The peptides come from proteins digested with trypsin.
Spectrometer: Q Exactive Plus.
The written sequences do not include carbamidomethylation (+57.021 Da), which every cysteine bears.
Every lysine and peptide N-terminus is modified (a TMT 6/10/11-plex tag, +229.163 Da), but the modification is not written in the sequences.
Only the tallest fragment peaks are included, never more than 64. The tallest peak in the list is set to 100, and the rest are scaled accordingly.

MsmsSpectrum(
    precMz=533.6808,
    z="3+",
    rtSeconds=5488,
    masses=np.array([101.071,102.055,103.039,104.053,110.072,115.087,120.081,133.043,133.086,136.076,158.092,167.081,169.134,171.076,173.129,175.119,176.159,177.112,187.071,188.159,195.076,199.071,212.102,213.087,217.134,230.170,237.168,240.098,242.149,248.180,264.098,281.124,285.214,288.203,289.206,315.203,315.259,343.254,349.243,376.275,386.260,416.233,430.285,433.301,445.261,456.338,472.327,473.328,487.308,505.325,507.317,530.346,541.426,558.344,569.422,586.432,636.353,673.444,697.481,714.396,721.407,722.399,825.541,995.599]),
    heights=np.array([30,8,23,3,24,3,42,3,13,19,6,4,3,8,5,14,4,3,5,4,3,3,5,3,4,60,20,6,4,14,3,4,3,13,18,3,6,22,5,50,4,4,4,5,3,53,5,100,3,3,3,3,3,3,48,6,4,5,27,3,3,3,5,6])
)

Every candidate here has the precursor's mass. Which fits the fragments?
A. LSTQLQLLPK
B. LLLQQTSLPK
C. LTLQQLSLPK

B, peptide LLLQQTSLPK. Matched ions (b and y): 5 for A, 9 for B and 5 for C.

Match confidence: 0.99
Peak assignments: [(473.33, "y2+"), (230.17, "tag ion"), (456.34, "b2+"), (376.28, "y1+"), (569.42, "b3+"), (101.07, "Imm-Q"), (697.48, "b4+"), (343.25, "b1+"), (237.17, "y2++"), (315.26, "a1+"), (825.54, "b5+"), (673.44, "y4+"), (242.15, "int LQ"), (541.43, "a3+")]